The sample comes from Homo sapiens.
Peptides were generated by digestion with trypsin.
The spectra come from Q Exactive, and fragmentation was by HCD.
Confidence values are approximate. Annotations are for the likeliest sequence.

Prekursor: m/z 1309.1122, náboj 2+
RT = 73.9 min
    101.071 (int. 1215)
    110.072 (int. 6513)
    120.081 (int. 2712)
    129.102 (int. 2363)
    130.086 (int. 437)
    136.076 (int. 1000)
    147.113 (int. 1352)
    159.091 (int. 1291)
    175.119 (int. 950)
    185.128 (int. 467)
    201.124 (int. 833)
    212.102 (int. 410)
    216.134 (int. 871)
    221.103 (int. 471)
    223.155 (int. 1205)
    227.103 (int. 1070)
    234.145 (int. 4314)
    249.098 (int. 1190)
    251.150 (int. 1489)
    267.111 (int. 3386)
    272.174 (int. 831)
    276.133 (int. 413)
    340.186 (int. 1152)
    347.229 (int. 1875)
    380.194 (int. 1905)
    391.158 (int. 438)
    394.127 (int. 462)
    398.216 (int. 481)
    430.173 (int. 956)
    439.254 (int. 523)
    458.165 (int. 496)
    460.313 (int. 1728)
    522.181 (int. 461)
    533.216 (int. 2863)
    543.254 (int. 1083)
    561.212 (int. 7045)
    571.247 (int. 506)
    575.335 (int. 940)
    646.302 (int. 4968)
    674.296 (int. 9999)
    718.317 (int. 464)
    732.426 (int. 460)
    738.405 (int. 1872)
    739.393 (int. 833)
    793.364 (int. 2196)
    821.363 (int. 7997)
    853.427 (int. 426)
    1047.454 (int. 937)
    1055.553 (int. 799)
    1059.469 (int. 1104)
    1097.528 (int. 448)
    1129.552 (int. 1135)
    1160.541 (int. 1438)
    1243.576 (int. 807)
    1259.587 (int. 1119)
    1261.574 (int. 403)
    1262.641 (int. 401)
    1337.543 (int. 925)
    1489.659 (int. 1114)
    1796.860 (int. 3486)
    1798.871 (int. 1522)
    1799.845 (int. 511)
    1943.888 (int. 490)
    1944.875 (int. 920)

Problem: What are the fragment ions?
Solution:
- imm Q, 101.07
- imm H, 110.07
- imm F, 120.08
- y1-18, 129.10
- y1-17, 130.09
- imm Y, 136.08
- y1, 147.11
- internal-IS, 201.12
- y2-18, 216.13
- internal-HL-28, 223.16
- internal-PE, 227.10
- y2, 234.15
- internal-EH-18, 249.10
- internal-HL, 251.15
- internal-EH, 267.11
- internal-FQ, 276.13
- internal-PEL, 340.19
- y3, 347.23
- internal-EHL, 380.19
- internal-DFQ, 391.16
- internal-DYD, 394.13
- internal-HLF, 398.22
- internal-YEH, 430.17
- internal-PELV, 439.25
- y4, 460.31
- internal-QDYD, 522.18
- a4, 533.22
- internal-YEHL, 543.25
- b4, 561.21
- y5, 575.34
- a5, 646.30
- b5, 674.30
- y6, 738.41
- a6, 793.36
- b6, 821.36
- y7, 853.43
- b8, 1047.45
- y18(2+), 1097.53
- b9, 1160.54
- y10, 1243.58
- b12, 1489.66
- y15, 1796.86

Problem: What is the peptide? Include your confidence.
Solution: MYEHLFPELVDDFQDYDLISK
Confidence: 99%
Alternative assignments: none in contention